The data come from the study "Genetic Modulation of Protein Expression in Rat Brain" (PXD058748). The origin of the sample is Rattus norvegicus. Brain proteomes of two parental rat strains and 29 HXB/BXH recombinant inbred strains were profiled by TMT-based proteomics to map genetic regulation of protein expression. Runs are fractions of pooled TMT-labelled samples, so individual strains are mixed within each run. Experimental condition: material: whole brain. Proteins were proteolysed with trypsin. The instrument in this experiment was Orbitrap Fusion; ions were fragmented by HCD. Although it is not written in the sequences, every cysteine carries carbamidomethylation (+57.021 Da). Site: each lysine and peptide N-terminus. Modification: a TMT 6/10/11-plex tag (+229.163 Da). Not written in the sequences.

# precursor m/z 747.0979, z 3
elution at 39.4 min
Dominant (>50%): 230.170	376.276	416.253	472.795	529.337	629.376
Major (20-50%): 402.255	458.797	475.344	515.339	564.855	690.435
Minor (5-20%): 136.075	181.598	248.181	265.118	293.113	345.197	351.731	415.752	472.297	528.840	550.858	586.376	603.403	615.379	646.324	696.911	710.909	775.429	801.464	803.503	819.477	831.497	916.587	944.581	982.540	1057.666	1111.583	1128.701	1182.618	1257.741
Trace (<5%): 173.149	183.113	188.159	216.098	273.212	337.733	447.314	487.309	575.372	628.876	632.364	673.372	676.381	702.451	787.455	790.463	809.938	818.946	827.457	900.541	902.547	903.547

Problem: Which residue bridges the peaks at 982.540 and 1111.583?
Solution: A gap of 129.043 fits glutamate (E), residue mass 129.043.

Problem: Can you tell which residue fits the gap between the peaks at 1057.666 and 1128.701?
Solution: Observed difference: 71.035. Matching residue: alanine (A). Residue mass: 71.037.

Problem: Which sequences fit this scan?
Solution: DKEIIAEYESQVK [very strong, 99%]

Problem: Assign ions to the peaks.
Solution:
* 136.075 = imm(Y)
* 216.098 = int SQ
* 230.170 = tag ion
* 265.118 = int EY-CO
* 293.113 = int EY
* 345.197 = b1
* 351.731 = b2++
* 376.276 = y1
* 416.253 = b3++
* 472.795 = b4++
* 475.344 = y2
* 487.309 = int KE
* 529.337 = b5++
* 564.855 = b6++
* 586.376 = y3-NH3
* 603.403 = y3
* 629.376 = b7++
* 632.364 = y12+++
* 690.435 = y4
* 702.451 = b2
* 710.909 = b8++
* 775.429 = b9++
* 801.464 = y5-H2O
* 803.503 = a3
* 809.938 = b10-H2O++
* 818.946 = b10++
* 819.477 = y5
* 831.497 = b3
* 916.587 = a4
* 944.581 = b4
* 982.540 = y6
* 1057.666 = b5
* 1111.583 = y7
* 1128.701 = b6
* 1182.618 = y8
* 1257.741 = b7